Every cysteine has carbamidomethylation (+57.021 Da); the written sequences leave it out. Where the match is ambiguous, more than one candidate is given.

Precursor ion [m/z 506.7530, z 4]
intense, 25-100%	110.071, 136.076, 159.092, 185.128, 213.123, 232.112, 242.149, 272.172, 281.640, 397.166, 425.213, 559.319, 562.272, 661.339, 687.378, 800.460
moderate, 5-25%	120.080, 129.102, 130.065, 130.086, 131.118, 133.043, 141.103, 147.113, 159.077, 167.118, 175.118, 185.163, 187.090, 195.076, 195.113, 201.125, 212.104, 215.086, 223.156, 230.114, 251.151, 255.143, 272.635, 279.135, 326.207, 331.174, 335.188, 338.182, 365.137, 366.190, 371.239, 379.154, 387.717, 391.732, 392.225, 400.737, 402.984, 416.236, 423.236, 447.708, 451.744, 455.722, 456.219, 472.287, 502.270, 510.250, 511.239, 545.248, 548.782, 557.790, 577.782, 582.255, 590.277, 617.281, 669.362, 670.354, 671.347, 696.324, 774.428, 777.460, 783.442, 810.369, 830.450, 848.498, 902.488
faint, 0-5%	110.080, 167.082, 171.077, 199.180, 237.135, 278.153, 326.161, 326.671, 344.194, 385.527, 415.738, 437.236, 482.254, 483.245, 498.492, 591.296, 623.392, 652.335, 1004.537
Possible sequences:
1. CVHIWNT[Dehydrated]QTGALVHSYR: more likely than not
Measured neutral mass: 2022.983 Da
Identified fragments: {"y1 +R": 175.12, "y2 +Y": 338.18, "y3 +S": 425.21, "y4 +H": 562.27, "y4++": 281.64, "y5 +V": 661.34, "y5++": 331.17, "y6 +L": 774.43, "y6++": 387.72, "y7++ +A": 423.24, "y8 +G": 902.49, "y8++": 451.74, "y9++ +T": 502.27, "y9+++": 335.19, "b3 +CVH": 397.17, "b4 +I": 510.25, "b5 +W": 696.32, "b6 +N": 810.37, "b8++ +T[Dehydrated]Q": 511.24, "b10++ +TG": 590.28, "y4-NH3": 545.25, "y4-H2O++": 272.64, "y10-NH3++": 557.79, "b3-H2O": 379.15, "b11-NH3++": 617.28, "a1": 133.04, "a2": 232.11, "a4": 482.25, "int(TG)": 159.08, "int(AL)": 185.13, "int(T[Dehydrated]Q)": 212.10, "int(HI-CO)": 223.16, "int(QT)": 230.11, "int(VH)": 237.14, "int(GAL)": 242.15, "int(HI)": 251.15, "H immonium": 110.07, "Y immonium": 136.08, "W immonium": 159.09}

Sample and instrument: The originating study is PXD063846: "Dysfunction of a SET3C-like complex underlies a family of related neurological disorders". The sample analysed here came from Mus musculus. The digesting enzyme was trypsin. Fragmentation by HCD.